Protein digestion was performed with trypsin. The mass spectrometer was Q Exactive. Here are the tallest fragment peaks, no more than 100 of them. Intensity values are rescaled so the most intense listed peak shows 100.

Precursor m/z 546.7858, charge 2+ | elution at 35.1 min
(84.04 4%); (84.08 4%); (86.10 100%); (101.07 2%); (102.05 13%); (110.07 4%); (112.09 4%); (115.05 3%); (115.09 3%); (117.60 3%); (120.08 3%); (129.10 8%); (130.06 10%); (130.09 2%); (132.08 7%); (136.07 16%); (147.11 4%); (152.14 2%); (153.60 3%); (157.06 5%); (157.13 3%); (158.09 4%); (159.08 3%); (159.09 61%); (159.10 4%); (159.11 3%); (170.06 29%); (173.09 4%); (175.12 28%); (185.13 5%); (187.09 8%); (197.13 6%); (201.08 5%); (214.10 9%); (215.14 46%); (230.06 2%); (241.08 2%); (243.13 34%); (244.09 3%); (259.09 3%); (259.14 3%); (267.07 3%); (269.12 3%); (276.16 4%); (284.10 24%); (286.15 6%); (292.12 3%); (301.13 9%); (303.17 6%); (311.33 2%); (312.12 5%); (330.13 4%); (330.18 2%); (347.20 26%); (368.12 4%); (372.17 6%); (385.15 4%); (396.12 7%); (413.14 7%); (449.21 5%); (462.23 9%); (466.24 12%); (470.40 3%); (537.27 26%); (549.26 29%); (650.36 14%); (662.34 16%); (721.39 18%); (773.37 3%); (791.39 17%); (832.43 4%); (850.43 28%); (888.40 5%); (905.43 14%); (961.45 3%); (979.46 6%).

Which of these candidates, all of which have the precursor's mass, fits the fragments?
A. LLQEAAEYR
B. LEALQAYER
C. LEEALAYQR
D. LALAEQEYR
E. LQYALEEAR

C = LEEALAYQR. Tally of matched b and y ions: 1 for A, 3 for B, 9 for C, 2 for D and 1 for E.

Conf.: 99%
Explained peaks: 175.12 y1, 303.17 y2, 466.24 y3, 537.27 y4, 650.36 y5, 721.39 y6, 850.43 y7, 243.13 b2, 372.17 b3, 158.09 y1-NH3, 286.15 y2-NH3, 449.21 y3-NH3, 832.43 y7-H2O, 215.14 a2, 157.13 internal AL-CO, 173.09 internal EA-CO, 185.13 internal AL, 201.08 internal EA, 241.08 internal EE-H2O, 259.09 internal EE, 312.12 internal EEA-H2O, 330.13 internal EEA, 84.04 immonium E-H2O, 86.10 immonium L/I, 101.07 immonium Q, 102.05 immonium E, 112.09 immonium R-NH3, 136.07 immonium Y
Probable co-eluting peptide: WNELSDATR (2+), giving 276.16 y2, 301.13 b2, 347.20 y3, 462.23 y4, 549.26 y5, 662.34 y6, 791.39 y7, 905.43 y8